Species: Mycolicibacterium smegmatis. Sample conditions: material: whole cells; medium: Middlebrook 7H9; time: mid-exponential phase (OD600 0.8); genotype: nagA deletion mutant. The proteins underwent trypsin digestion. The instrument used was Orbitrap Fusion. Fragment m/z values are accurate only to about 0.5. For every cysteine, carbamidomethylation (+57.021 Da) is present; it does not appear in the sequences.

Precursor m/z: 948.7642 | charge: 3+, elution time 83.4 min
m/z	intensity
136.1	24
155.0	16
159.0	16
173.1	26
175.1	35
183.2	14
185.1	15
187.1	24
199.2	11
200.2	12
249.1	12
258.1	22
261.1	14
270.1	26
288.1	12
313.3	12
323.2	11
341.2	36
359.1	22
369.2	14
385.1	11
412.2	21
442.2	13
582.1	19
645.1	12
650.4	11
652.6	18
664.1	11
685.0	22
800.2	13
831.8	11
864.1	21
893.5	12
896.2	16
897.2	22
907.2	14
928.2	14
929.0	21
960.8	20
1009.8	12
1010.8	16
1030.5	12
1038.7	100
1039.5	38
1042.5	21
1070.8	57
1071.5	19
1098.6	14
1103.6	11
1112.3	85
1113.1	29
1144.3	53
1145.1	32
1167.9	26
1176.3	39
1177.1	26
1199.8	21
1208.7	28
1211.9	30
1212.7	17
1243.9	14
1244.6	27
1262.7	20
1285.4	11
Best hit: ADATAQFGYESGYDRDTM[Oxidation]LTLFAER
Match confidence: high
Modified residues: oxidation on M18
Molecular formula: C123H182N32O44S
Calculated monoisotopic mass: 2843.2708 Da
Precursor error: -0.0 ppm
Bond coverage: 10 of 24
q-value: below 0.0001
Source protein: L-cysteine:1D-myo-inositol 2-amino-2-deoxy-alpha-D-glucopyranoside ligase (mshC, A0QZY0)
Organism: Mycolicibacterium smegmatis
Annotation:
136.1	24	immonium Y
155.0	16	n/a
159.0	16	a2
173.1	26	n/a
175.1	35	y1
183.2	14	n/a
185.1	15	n/a
187.1	24	b2
199.2	11	n/a
200.2	12	n/a
249.1	12	n/a
258.1	22	b3
261.1	14	n/a
270.1	26	n/a
288.1	12	n/a
313.3	12	n/a
323.2	11	n/a
341.2	36	b4-18
359.1	22	b4
369.2	14	n/a
385.1	11	n/a
412.2	21	b5-18
442.2	13	n/a
582.1	19	n/a
645.1	12	n/a
650.4	11	n/a
652.6	18	n/a
664.1	11	n/a
685.0	22	y11^2
800.2	13	n/a
831.8	11	n/a
864.1	21	n/a
893.5	12	n/a
896.2	16	y15^2
897.2	22	n/a
907.2	14	n/a
928.2	14	n/a
929.0	21	n/a
960.8	20	y16^2
1009.8	12	n/a
1010.8	16	n/a
1030.5	12	n/a
1038.7	100	n/a
1039.5	38	n/a
1042.5	21	y17^2
1070.8	57	y18^2
1071.5	19	n/a
1098.6	14	n/a
1103.6	11	n/a
1112.3	85	n/a
1113.1	29	n/a
1144.3	53	y19^2
1145.1	32	n/a
1167.9	26	n/a
1176.3	39	n/a
1177.1	26	n/a
1199.8	21	n/a
1208.7	28	n/a
1211.9	30	n/a
1212.7	17	n/a
1243.9	14	y21^2
1244.6	27	n/a
1262.7	20	n/a
1285.4	11	n/a